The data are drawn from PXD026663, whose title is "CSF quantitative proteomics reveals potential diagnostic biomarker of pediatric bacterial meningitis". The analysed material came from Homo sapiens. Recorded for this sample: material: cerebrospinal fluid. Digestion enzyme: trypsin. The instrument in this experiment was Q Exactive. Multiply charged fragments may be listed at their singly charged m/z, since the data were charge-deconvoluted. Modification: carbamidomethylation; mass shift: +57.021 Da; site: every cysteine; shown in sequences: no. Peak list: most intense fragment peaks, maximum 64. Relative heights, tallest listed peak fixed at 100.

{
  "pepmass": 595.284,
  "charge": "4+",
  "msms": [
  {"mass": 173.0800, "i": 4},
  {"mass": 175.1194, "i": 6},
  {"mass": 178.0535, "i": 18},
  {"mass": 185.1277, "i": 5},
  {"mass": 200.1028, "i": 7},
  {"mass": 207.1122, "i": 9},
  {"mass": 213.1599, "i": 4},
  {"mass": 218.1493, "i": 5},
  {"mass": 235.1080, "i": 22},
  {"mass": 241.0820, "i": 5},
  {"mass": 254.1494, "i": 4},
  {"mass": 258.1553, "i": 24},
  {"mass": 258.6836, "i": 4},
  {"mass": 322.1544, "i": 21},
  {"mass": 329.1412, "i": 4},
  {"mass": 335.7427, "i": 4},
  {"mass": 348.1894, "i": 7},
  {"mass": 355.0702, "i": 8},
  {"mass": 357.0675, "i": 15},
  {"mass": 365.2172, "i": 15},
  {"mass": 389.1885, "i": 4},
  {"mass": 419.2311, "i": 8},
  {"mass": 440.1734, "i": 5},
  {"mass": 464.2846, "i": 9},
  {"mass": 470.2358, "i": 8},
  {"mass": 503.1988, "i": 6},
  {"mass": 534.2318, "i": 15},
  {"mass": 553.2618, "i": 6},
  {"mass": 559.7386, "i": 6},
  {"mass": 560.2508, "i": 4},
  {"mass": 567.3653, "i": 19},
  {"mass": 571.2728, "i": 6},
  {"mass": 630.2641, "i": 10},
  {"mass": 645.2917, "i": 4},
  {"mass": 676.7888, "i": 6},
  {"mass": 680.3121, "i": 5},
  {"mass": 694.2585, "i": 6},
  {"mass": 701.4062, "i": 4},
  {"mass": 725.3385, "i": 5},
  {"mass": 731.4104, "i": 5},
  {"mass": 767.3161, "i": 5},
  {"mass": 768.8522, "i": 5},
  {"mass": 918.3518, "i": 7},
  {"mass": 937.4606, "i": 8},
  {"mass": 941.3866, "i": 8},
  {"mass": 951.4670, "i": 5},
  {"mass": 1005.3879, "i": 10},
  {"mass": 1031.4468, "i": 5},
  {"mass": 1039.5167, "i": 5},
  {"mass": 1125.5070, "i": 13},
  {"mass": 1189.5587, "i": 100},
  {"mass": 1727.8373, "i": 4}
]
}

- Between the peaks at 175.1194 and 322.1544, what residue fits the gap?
  Gap 147.0350: methionine (M) with oxidation, residue mass 147.0354.

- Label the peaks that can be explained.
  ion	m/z
parent²⁺	1189.5587
y2-CH4SO	258.1553
y2	322.1544
y4	534.2318
y10-CH4SO	1125.5070
y8	1005.3879
y5-CH4SO	630.2641
internal LAYA	419.2311
y4-CH4SO	470.2358
y8-CH4SO	941.3866
y7	918.3518
internal LAY	348.1894
y9²⁺	559.7386
y8²⁺	503.1988
y5	694.2585
y1	175.1194
y11²⁺	676.7888
b5	571.2728
b5-H2O	553.2618
y13²⁺	768.8522
b4-H2O	440.1734
b7-H2O	725.3385
b2-H2O	241.0820

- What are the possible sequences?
  - EEAQLATVLAYALSSHCPDM(ox)R (99%)